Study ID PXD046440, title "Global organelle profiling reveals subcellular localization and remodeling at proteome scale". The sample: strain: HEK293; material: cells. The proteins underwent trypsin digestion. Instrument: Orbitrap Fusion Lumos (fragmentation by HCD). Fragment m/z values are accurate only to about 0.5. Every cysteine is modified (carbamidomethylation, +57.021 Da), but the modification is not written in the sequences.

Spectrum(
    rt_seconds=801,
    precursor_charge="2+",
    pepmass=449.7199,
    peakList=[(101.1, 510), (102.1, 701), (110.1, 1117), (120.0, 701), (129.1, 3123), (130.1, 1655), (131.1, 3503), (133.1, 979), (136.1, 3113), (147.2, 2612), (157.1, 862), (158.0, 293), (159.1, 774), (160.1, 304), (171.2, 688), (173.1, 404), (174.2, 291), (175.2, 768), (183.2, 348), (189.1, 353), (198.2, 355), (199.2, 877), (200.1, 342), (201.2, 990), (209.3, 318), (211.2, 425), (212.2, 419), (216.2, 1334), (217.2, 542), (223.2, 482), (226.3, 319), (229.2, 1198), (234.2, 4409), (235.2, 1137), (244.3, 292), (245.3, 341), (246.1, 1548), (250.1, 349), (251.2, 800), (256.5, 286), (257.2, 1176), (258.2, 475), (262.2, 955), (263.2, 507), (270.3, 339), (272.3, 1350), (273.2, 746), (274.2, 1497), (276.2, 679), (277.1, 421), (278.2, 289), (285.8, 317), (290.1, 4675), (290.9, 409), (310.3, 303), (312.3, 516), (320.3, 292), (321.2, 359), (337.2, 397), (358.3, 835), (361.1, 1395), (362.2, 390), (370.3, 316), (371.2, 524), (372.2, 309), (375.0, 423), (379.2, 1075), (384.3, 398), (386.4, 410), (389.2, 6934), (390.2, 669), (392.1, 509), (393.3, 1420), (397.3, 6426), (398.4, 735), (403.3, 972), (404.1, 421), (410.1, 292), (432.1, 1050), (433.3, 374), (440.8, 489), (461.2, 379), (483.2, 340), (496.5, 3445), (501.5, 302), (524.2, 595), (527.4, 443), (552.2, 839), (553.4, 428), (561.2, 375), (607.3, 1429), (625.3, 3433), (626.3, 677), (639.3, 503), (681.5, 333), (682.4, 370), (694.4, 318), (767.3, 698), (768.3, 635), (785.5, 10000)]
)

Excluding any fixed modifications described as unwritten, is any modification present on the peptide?
No, none.

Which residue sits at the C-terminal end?
Residue: lysine (K).

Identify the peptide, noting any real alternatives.
* ICEVYSK - confident

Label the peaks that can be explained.
y6+ 785.5, y3+ 397.3, y2+ 234.2, y4+ 496.5, y5+ 625.3, y1-H2O+ 129.1, immonium Y 136.1, y1+ 147.2, a2+ 246.1, b2+ 274.2, y6++ 393.3, y2-H2O+ 216.2, b2-NH3+ 257.2, y3-H2O+ 379.2, b3+ 403.3, y3+ iso1 398.4, y5+ iso1 626.3

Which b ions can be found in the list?
b2 and b3.

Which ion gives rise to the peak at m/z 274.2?
Peak m/z 274.2 -> b2+: the first 2 residues (IC), charge 1+.